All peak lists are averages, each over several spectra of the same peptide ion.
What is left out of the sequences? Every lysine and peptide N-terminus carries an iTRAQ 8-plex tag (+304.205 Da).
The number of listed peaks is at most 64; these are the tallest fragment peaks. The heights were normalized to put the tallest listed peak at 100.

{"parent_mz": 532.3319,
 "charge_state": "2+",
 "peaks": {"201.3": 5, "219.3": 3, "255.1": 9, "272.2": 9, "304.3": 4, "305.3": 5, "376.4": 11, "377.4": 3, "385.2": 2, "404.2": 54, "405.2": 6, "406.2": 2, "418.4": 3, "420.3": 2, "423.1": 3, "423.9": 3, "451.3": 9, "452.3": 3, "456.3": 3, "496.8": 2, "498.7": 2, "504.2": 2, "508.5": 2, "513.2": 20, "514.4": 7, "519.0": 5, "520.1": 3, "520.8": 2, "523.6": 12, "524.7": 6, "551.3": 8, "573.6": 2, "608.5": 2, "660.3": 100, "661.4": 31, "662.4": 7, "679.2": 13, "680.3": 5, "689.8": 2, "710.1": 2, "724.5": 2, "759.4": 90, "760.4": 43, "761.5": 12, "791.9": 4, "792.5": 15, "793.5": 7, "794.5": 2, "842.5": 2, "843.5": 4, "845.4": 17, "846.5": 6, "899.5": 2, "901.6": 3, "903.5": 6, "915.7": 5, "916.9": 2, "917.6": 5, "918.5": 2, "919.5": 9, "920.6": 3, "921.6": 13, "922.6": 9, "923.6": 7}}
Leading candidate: VFGAIPR
How sure: 0.95
Next best: none found
Mods: only the fixed ones | Formula: C43[13C]7H82N13[15N]O11 | Calculated monoisotopic mass: 1062.6493 Da | Backbone bonds with an ion: 5 of 6 | Protein match: Large ribosomal subunit protein uL14c (rpl14, P56792) | Taxon: Arabidopsis thaliana | Residues the ladder does not order: P6-R7
Fragment ions: y2-NH3+ = 255.1, y2+ = 272.2, a1+ = 376.4, y3+ = 385.2, b1+ = 404.2, b1+ isotope = 405.2, y4+ = 456.3, y5+ = 513.2, y5+ isotope = 514.4, p-H2O++ = 523.6, b2+ = 551.3, y6+ = 660.3, y6+ isotope = 661.4, b4+ = 679.2, b4+ isotope = 680.3, b5+ = 792.5, b5+ isotope = 793.5

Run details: Taxonomy: Arabidopsis thaliana. Peptide fragmentation: CID. Fragments were measured at unit resolution, so match them within 0.5 m/z.